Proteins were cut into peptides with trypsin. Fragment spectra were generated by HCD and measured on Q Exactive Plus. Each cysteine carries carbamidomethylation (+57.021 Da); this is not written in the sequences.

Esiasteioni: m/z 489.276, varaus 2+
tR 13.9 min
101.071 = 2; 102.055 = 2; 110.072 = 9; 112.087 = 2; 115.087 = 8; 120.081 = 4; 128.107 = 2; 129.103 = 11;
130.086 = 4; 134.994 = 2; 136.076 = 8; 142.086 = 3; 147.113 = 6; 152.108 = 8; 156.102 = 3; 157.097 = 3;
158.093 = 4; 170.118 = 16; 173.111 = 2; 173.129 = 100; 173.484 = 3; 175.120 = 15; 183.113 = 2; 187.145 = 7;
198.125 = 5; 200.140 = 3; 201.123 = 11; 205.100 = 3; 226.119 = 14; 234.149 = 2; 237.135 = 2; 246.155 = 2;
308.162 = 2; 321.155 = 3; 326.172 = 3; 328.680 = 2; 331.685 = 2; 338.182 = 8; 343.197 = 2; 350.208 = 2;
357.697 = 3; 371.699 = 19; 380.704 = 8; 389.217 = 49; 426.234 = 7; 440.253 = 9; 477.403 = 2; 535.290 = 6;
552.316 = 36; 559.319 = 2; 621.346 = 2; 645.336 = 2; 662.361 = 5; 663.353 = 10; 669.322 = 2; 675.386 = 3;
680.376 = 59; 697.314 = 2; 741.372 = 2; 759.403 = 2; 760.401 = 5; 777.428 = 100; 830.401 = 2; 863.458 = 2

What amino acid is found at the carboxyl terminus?
Arginine, R.

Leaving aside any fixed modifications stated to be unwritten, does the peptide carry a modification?
Yes, it has hydroxyisobutyrylation on K5.

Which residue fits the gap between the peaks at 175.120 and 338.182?
Gap of 163.062 observed, consistent with residue mass 163.063 for tyrosine (Y).

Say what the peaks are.
y1 (175.120), y2 (338.182), y3 (552.316), y4 (680.376), y5 (777.428), y5^2 (389.217), b2 (201.123), b4 (426.234), y1-NH3 (158.093), y2-NH3 (321.155), y3-NH3 (535.290), y4-H2O (662.361), y4-NH3 (663.353), y5-NH3 (760.401), y5-NH3^2 (380.704), b2-H2O (183.113), a2 (173.129), int(PQ-CO) (198.125), int(PQ) (226.119), int(QK[+86.0368]) (343.197), int(PQK[+86.0368]) (440.253), imm. Q (101.071), imm. R-NH3 (112.087), imm. Y (136.076)

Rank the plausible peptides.
SLPQK[+86.0368]YR
Est. probability: 90%

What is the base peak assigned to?
m/z 777.428 is identified as y5, representing the last 5 residues (PQKYR), charge 1+.